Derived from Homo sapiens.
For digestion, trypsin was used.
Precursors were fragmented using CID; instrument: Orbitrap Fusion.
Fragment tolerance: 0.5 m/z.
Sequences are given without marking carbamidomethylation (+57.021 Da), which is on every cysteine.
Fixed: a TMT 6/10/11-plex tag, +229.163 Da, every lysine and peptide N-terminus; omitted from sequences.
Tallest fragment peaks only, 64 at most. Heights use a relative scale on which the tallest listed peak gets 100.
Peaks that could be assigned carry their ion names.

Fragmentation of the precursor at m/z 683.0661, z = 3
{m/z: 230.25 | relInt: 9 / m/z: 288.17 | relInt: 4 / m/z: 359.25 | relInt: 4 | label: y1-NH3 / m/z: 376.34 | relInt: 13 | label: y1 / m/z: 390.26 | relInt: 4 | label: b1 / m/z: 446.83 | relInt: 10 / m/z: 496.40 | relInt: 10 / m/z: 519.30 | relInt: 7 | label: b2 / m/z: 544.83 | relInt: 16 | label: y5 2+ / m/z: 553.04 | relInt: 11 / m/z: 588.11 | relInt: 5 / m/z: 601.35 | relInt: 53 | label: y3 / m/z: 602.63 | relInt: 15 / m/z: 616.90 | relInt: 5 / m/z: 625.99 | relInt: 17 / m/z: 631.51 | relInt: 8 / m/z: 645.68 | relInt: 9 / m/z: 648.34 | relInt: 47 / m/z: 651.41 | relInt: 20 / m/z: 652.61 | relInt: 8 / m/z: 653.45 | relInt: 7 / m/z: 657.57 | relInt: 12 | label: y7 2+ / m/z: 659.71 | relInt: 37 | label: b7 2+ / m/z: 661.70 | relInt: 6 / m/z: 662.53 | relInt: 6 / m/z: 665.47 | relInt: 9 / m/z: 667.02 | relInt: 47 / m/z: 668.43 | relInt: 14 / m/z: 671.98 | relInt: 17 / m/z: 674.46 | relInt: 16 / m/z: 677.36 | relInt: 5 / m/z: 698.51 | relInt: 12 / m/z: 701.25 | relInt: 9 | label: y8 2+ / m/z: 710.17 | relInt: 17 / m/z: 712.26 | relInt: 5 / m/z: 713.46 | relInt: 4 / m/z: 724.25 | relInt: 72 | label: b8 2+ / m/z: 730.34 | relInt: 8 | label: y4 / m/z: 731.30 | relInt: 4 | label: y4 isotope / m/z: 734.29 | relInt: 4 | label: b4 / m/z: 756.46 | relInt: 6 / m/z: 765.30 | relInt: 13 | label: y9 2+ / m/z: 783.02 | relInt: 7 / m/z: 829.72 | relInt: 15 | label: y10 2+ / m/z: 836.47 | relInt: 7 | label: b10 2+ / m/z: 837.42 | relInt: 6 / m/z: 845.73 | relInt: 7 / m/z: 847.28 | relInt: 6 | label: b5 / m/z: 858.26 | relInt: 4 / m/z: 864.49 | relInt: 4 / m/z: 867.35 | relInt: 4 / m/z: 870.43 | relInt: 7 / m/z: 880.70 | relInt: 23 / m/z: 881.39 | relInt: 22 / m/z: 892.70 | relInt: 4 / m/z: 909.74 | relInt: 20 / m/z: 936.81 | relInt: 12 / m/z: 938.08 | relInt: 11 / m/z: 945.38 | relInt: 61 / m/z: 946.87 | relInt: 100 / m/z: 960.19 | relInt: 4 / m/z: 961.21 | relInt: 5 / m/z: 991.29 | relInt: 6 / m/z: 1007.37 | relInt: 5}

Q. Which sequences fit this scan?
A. CEQSLLKEPQK
ID confidence: 99%

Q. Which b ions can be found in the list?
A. b1, b2, b4, b5, b7, b8 and b10.

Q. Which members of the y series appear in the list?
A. y1, y3, y4, y5, y7, y8, y9 and y10.

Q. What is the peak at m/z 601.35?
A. The ion y3 gives the peak at m/z 601.35; it corresponds to the last 3 residues (PQK), charge 1+.

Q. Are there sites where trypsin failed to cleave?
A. The sequence shows 1: after K7.